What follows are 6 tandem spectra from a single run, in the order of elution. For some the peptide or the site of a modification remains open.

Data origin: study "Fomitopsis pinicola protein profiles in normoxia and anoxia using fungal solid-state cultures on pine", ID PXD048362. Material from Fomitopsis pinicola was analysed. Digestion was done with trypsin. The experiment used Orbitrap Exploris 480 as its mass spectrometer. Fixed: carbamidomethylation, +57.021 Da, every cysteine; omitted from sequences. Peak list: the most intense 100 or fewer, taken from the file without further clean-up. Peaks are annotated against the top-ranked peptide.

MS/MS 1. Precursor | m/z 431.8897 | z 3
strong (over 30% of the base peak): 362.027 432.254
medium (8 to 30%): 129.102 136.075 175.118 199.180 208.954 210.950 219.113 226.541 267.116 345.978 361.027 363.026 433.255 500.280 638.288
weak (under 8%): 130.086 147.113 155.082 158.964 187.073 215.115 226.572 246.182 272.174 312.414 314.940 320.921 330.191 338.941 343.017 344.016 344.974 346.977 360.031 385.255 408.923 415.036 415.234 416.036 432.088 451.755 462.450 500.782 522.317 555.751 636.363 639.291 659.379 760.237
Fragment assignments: no assignments
Sequences that fit: unassigned

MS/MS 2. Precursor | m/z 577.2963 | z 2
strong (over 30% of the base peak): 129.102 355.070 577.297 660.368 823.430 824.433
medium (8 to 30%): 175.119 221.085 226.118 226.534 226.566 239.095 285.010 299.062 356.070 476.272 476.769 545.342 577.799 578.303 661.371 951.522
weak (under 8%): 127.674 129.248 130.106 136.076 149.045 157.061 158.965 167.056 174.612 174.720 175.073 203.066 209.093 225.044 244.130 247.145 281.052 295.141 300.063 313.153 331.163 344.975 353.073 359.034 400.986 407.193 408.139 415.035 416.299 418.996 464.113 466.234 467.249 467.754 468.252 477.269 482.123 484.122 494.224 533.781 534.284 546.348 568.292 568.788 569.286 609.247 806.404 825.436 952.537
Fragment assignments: no assignments
Sequences that fit: none found

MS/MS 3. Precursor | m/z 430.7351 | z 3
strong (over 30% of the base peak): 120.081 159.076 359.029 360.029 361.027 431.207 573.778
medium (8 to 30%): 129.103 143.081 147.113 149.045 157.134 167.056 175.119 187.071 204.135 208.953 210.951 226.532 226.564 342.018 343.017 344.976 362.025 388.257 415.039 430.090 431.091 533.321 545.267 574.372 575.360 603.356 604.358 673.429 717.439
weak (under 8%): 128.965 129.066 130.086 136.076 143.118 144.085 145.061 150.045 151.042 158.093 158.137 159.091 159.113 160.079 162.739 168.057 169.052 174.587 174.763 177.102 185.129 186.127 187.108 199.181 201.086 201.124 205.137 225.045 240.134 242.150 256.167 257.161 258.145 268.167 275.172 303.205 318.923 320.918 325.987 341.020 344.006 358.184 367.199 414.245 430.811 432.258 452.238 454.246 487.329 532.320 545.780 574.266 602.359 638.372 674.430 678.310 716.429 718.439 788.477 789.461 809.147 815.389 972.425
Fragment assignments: no assignments
Sequences that fit: not identified

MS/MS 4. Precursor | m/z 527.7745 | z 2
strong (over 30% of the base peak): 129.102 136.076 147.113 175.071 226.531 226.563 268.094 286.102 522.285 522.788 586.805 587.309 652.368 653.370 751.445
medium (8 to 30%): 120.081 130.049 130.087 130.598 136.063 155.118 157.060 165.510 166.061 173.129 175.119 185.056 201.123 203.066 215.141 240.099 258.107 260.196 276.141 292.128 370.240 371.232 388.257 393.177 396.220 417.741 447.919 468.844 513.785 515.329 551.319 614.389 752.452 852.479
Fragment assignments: y1+ +K (147.113), y2+ +L (260.196), y3+ +Q (388.257), y4+ +Y (551.319), y5+ +T (652.368), y6+ +V (751.445), y7+ +T (852.479), b2+ +DS (203.066), y1-H2O+ (129.102), y1-NH3+ (130.087), y3-NH3+ (371.232), y7-H2O++ (417.741), b2-H2O+ (185.056), b3-H2O+ (286.102), a2+ (175.071), TV-CO internal (173.129), TV internal (201.123), YQ internal (292.128), TYQ internal (393.177), immonium Y (136.076), y5+ M+1 (653.370), y6+ M+1 (752.452)
Sequences that fit: {"DSTVTYQLK": 0.99}

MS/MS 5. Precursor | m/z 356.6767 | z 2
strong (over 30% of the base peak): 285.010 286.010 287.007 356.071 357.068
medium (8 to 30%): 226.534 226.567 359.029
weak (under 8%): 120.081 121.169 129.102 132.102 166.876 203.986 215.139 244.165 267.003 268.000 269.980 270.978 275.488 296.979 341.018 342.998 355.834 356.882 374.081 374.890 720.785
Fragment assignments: no assignments
Sequences that fit: none found

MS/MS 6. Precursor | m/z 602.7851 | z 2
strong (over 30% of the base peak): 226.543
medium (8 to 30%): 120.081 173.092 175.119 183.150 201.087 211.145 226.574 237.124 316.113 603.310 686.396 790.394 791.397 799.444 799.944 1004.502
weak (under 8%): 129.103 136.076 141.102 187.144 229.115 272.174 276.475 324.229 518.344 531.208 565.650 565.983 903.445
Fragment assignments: y1+ +R (175.119), y6+ (790.394), y8+ +DV (1004.502), b2+ +AE (201.087), b3+ +D (316.113), a2+ (173.092), immonium F (120.081)
Sequences that fit: {"AEDVSSFFFR": 0.65, "anything else": 0.35}